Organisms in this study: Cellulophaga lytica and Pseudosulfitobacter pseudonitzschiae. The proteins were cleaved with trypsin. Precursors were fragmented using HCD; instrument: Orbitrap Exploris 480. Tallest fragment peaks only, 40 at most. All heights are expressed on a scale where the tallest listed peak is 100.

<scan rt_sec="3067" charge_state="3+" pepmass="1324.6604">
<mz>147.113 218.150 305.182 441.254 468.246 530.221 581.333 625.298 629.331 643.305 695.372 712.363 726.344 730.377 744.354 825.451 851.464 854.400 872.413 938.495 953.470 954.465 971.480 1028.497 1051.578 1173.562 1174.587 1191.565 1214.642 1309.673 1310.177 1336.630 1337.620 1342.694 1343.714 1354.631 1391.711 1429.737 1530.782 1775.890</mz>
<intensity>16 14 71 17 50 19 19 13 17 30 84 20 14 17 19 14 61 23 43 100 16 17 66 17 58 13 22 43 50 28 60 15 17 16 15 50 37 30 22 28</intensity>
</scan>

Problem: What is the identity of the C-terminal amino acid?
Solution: Lysine [K].

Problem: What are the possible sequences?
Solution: TGQQDITGAVGYYPSSPLFTIGSTTSQYLSGVNLYSAK
Probability: 0.99
Close rivals: nothing close

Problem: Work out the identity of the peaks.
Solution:
147.113	y1
218.150	y2
305.182	y3
468.246	y4
530.221	b5
581.333	y5
625.298	b6-H2O
629.331	internal PSSPLF
643.305	b6
695.372	y6
726.344	b7-H2O
744.354	b7
851.464	y8
854.400	b9-H2O
872.413	b9
938.495	y9
953.470	b10-H2O
971.480	b10
1028.497	b11
1051.578	y10
1173.562	b12-H2O
1191.565	b12
1214.642	y11
1309.673	y25(2+)
1310.177	y25(2+) isotope
1336.630	b13-H2O
1342.694	y12
1354.631	b13
1429.737	y13
1530.782	y14
1775.890	y17

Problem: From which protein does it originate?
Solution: TonB-dependent receptor plug (Celly_2429, F0RHI0, Cellulophaga lytica), residues 665 to 702.

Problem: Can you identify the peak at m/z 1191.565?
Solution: m/z 1191.565 is labelled b12, which refers to the first 12 residues (TGQQDITGAVGY), charge 1+.